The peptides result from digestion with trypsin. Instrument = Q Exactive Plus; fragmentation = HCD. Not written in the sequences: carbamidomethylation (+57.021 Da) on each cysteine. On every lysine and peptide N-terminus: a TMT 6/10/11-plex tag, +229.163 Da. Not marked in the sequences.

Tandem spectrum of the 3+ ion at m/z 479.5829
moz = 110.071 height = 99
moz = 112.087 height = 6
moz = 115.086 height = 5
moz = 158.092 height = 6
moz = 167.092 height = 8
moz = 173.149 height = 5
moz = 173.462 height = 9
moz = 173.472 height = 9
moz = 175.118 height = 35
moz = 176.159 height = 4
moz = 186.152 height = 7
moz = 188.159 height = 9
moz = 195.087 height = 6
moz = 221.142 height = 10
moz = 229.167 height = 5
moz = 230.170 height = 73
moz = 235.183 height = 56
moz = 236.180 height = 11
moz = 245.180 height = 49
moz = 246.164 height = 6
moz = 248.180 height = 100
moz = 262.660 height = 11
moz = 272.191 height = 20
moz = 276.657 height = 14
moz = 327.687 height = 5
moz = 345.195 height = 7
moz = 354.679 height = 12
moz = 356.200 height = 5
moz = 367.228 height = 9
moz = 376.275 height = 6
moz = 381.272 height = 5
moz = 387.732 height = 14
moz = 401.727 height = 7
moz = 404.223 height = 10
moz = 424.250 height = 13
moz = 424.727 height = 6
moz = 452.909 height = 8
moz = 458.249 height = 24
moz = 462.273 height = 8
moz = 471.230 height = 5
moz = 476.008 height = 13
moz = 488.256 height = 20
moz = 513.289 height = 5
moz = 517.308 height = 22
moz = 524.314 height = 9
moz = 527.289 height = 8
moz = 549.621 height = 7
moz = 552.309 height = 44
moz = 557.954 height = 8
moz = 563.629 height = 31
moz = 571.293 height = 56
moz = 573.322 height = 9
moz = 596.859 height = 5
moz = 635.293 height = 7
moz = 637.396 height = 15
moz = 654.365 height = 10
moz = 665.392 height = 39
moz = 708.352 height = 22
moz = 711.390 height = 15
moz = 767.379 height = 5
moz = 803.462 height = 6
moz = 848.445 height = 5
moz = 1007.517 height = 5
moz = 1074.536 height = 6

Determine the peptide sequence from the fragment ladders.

With a charge of 3+, the precursor at m/z 479.5829 amounts to 1435.727 Da as a neutral molecule.

From a start of water plus a proton (19.018), the y ions read from the C-terminal end:
y1 175.118: +156.100 = R
y(n) 488.256: +313.138 = residues left unassigned
y(n) 635.293: +147.037 = M(+15.99)
The last y ion falls 801.44 short of MH+, which corresponds to residues left unassigned

The b series goes from the N-terminus, and its starting value is a proton (1.007):
b1 367.228: +366.221 = H with the terminal +229.16
b2 424.250: +57.022 = G
b3 552.309: +128.059 = Q
b4 665.392: +113.083 = L/I

Across the two ladders, b 665.392 to the complement of y 635.293: 137.06 = H

Combined: HGQLHM[Oxidation][313.138 Da]R. These steps give only the mass of each gap. I and L are not distinguished.

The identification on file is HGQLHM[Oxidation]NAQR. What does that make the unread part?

NAQ accounts for the 313.138 gap (calc. 313.139).
The peptide's calculated mass is 1435.731 Da.

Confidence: confident, 99%
Identified fragments: immonium H (110.071), immonium R-NH3 (112.087), y1-NH3 (158.092), y1 (175.118), intact tag (230.170), b3++ (276.657), b1 (367.228), b5++ (401.727), b2 (424.250), prec-CH4SO+++ (458.249), y4-NH3 (471.230), y4 (488.256), a3 (524.314), b3 (552.309), y5-CH4SO (571.293), y5 (635.293), a4 (637.396), b4 (665.392), y6-CH4SO (708.352)